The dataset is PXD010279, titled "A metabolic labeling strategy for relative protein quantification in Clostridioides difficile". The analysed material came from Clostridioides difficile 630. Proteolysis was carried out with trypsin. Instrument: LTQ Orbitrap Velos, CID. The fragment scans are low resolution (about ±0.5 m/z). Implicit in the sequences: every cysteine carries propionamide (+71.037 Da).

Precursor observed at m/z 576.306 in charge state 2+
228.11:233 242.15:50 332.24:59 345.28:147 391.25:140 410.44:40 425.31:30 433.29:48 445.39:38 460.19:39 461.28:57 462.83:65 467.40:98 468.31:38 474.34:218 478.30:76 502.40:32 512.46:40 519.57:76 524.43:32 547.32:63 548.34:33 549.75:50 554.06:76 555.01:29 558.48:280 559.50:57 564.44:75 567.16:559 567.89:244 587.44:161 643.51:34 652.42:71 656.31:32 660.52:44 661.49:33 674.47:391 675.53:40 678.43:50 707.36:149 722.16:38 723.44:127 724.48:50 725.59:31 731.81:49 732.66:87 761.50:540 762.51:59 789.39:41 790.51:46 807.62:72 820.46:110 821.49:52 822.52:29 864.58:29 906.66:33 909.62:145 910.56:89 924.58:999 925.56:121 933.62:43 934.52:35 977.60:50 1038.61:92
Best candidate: INYSSIEGLR (secure)
Molecular formula: C50H82N14O17; Theoretical neutral mass: 1150.5982 Da; Cleavages seen: 9 of 9; Protein: tRNA uridine 5-carboxymethylaminomethyl modification enzyme MnmG (mnmG, Q181S8); Residues: 574-583; Protein's organism: Clostridioides difficile; Observed mass: 1150.597 Da; Stretches of unproven order: none
Explained peaks: 924.58 -> y(8), 567.16 -> parent-H2O^2, 761.50 -> y(7), 674.47 -> y(6), 228.11 -> b(2), 474.34 -> y(4), 587.44 -> y(5), 345.28 -> y(3), 391.25 -> b(3), 925.56 -> y(8) isotope, 1038.61 -> y(9), 478.30 -> b(4), 462.83 -> y(8)^2, 547.32 -> b(5)-H2O, 762.51 -> y(7) isotope, 461.28 -> b(4)-NH3, 977.60 -> b(9), 678.43 -> b(6), 790.51 -> b(7)-NH3, 789.39 -> b(7)-H2O, 675.53 -> y(6) isotope, 864.58 -> b(8)